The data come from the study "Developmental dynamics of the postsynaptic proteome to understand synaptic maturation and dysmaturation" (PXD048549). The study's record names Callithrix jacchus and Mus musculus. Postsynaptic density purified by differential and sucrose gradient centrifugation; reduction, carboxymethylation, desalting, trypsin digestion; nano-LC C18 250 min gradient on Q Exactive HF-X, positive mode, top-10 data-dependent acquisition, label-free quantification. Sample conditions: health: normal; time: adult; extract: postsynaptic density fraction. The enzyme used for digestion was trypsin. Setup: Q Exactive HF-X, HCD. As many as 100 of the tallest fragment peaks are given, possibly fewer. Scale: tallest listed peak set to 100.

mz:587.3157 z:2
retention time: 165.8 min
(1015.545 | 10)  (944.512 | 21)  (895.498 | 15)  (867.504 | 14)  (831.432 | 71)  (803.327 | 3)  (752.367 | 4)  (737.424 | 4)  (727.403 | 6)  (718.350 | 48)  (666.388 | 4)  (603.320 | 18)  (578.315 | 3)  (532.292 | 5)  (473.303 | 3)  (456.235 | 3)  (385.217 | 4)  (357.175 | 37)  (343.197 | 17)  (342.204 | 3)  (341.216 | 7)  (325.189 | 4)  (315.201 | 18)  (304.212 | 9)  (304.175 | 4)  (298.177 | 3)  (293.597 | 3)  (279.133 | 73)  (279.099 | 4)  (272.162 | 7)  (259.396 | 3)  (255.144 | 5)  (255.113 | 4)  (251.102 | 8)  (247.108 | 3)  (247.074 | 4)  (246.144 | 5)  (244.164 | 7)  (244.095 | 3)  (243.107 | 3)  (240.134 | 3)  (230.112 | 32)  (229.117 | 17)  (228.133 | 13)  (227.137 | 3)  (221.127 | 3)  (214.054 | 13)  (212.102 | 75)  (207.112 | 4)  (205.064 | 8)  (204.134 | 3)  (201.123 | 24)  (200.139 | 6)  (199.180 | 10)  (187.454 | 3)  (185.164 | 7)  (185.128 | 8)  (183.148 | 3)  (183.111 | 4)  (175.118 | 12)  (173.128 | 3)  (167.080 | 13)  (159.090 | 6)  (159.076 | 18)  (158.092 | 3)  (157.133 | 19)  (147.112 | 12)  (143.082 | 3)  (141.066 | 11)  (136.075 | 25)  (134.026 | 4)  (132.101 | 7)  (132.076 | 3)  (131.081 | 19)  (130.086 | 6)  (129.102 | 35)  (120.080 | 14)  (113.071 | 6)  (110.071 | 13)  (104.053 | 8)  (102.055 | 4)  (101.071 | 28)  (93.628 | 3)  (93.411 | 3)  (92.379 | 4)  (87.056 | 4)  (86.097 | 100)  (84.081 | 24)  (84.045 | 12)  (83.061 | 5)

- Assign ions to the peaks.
  279.133 is y2 | 603.320 is y5 | 718.350 is y6 | 831.432 is y7 | 944.512 is y8 | 1015.545 is y9 | 159.076 is b2 | 230.112 is b3 | 343.197 is b4 | 727.403 is b7 | 895.498 is b9 | 141.066 is b2-18 | 212.102 is b3-18 | 325.189 is b4-18 | 131.081 is a2 | 315.201 is a4 | 867.504 is a9 | 578.315 is parent-18^2 | 157.133 is internal-AL-28 | 185.128 is internal-AL | 201.123 is internal-ID-28 | 229.117 is internal-ID | 342.204 is internal-LID | 385.217 is internal-IDR | 86.097 is L/I immonium | 136.075 is Y immonium

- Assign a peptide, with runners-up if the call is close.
  ASALIDRPAPY (prob. 0.99)

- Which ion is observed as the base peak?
  The peak at m/z 86.097 is L/I immonium: the immonium ion of leucine or isoleucine.